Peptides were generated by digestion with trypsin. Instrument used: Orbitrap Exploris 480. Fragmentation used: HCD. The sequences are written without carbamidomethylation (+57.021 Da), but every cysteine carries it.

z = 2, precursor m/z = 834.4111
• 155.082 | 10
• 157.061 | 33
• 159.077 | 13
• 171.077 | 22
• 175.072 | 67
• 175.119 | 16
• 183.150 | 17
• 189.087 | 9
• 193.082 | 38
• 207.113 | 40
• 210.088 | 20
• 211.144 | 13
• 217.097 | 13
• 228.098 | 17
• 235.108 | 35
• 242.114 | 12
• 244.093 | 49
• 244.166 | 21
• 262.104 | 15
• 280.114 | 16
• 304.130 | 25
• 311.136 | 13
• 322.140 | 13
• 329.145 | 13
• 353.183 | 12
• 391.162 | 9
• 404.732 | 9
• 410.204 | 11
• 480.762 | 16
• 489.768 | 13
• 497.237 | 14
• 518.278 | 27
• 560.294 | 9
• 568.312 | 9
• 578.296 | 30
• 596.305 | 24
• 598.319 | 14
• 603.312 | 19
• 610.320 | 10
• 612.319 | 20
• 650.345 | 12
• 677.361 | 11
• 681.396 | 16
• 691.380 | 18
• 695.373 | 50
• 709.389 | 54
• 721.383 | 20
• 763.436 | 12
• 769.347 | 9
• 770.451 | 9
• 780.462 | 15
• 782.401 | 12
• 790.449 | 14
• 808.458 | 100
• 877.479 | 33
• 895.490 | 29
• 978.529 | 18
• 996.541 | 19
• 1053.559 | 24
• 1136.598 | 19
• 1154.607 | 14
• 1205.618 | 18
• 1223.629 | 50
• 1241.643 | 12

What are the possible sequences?
* LPGPTGSVVSTGTSFSSS, probability 98%

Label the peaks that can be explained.
y2 193.082
y3 280.114
b2 211.144
b7 610.320
b8 709.389
b9 808.458
b10 895.490
b11 996.541
b12 1053.559
b13 1154.607
b14 1241.643
y2-H2O 175.072
y3-H2O 262.104
b8-H2O 691.380
b9-H2O 790.449
b10-H2O 877.479
b11-H2O 978.529
b13-H2O 1136.598
b14-H2O 1223.629
a2 183.150
a8 681.396
a9 780.462
PG internal 155.082
TG internal 159.077
ST-H2O internal 171.077
ST internal 189.087
SF-CO internal 207.113
SF-H2O internal 217.097
SF internal 235.108
SFS-H2O internal 304.130
SFS internal 322.140
PGPT internal 353.183
PGPTG internal 410.204
PGPTGS internal 497.237

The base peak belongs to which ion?
Ion: b9. m/z: 808.458. Corresponds to the first 9 residues (LPGPTGSVV), charge 1+.

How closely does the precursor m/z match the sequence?
The calculated m/z is 834.4098, so the error is +1.6 ppm.